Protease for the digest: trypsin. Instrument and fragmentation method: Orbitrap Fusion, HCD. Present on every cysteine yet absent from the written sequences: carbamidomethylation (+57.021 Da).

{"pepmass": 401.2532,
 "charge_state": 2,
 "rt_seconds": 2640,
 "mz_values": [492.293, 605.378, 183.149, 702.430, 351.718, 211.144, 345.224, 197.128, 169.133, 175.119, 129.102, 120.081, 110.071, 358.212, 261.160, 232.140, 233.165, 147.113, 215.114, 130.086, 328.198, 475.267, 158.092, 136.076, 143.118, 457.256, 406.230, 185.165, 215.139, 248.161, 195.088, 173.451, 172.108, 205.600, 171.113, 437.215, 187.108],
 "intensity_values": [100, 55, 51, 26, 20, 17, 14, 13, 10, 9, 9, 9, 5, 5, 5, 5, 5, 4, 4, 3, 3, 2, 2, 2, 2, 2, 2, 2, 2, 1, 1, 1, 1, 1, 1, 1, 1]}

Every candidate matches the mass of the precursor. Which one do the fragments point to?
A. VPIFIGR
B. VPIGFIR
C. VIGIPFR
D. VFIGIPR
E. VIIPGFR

It is A, VPIFIGR.

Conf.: confident
Ions assigned: 120.081 [F immonium], 143.118 [int. IG-CO], 158.092 [y1-NH3+], 169.133 [a2+], 171.113 [int. IG], 175.119 [y1+], 183.149 [int. PI-CO], 197.128 [b2+], 211.144 [int. PI], 215.114 [y2-NH3+], 232.140 [y2+], 233.165 [int. IF-CO], 261.160 [int. IF], 328.198 [y3-NH3+], 345.224 [y3+], 351.718 [y6++], 358.212 [int. PIF], 475.267 [y4-NH3+], 492.293 [y4+], 605.378 [y5+], 702.430 [y6+]